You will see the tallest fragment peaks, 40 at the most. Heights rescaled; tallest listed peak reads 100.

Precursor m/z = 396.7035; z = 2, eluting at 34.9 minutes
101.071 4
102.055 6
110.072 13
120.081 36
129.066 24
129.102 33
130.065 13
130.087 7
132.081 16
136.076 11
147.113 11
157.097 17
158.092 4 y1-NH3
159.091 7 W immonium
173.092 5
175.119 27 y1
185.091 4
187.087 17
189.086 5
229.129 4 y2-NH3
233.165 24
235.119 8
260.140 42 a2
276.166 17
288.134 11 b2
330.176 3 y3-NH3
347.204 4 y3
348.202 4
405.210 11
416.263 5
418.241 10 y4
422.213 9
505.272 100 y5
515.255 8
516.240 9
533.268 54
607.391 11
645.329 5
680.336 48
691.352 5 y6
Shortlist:
1. TWSATAR (confidence 99%)
Calculated mass: 791.3926 Da
Mass error: -0.2 ppm
Matched intensity: 34%
Bonds covered: 5 of 6
From protein: Cell cycle control protein 50B (Tmem30b, Q8BHG3)
Protein positions: 2-8
Measured neutral mass: 791.392 Da
Order not shown by the fragments: T5-A6

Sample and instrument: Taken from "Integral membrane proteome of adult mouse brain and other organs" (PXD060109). Source species: Mus musculus. Recorded for this sample: genotype: wild type; material: intestine; extract: integral membrane fraction (carbonate-extracted); time: adult. Peptides were generated by digestion with trypsin.